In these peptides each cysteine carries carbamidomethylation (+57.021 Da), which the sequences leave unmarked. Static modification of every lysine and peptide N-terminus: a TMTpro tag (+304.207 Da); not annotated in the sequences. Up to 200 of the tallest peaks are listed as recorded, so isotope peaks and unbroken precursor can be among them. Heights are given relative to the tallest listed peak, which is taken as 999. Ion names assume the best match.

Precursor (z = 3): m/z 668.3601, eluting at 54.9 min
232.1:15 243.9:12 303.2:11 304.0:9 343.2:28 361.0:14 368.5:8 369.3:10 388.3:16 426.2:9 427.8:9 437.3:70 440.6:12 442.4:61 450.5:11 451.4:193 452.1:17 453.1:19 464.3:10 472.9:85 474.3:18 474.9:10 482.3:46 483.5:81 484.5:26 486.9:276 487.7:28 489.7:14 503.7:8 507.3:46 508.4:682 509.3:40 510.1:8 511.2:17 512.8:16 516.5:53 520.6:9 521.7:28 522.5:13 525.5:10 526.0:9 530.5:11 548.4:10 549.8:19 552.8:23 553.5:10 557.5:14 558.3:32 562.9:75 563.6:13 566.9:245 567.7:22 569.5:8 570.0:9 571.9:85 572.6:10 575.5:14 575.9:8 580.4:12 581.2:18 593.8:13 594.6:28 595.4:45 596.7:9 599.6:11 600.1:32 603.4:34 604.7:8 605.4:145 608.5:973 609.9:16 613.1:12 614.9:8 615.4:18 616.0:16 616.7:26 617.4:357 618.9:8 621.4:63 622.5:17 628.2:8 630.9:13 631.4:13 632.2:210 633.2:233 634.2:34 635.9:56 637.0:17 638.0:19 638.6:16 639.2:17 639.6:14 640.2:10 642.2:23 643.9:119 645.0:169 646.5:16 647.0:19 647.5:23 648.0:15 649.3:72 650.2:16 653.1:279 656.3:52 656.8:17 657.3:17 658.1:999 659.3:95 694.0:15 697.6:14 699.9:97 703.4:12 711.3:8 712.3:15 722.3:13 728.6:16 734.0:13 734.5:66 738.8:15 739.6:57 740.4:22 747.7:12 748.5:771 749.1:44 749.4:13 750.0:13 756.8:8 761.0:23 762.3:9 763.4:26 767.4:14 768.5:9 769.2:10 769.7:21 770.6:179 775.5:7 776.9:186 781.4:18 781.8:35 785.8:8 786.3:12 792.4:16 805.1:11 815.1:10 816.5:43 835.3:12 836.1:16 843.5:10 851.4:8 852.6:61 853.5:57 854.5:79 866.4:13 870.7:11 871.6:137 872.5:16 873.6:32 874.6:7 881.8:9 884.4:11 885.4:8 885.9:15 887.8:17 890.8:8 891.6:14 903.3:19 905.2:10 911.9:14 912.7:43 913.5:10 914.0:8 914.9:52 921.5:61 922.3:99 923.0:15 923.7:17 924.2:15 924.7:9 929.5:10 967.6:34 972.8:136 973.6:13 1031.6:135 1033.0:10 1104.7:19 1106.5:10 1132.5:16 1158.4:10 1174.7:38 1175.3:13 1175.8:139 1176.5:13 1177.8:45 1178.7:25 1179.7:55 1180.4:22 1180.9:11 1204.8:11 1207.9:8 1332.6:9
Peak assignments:
| m/z | ion |
|---|---|
| 451.4 | y1 +K |
| 508.4 | y2 +G |
| 770.6 | y4 +VY |
| 871.6 | y5 +T |
| 1031.6 | y6 +C |
| 516.5 | y6 2+ |
| 594.6 | y8 2+ +GV |
| 699.9 | y10 2+ +PN |
| 442.4 | b1 +H |
| 605.4 | b2 +Y |
| 816.5 | b4 +PN |
| 873.6 | b5 +G |
| 437.3 | b5 2+ |
| 486.9 | b6 2+ +V |
| 566.9 | b7 2+ +C |
| 617.4 | b8 2+ +T |
| 748.5 | b10 2+ +VY |
| 776.9 | b11 2+ +G |
| 854.5 | y5-NH3 |
| 608.5 | b8-H2O 2+ |
| 658.1 | b9-H2O 2+ |
| 509.3 | y2 13C |
| 872.5 | y5 13C |
| 874.6 | b5 13C |
Proposed peptide: HYPNGVCTVYGK
Match probability: 99%
Not ruled out: none
Modified residues: only the fixed ones
Precursor error: -0.3 ppm
Matched intensity: 54%
Cleavages seen: 9 of 11
Measured neutral mass: 2002.058 Da
Specificity: one end was not made by the enzyme

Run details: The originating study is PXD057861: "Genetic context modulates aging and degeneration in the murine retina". The sample under study is from Mus musculus. Proteolysis was carried out with trypsin. Fragmentation: CID; instrument: Orbitrap Eclipse. Fragment tolerance: 0.5 m/z.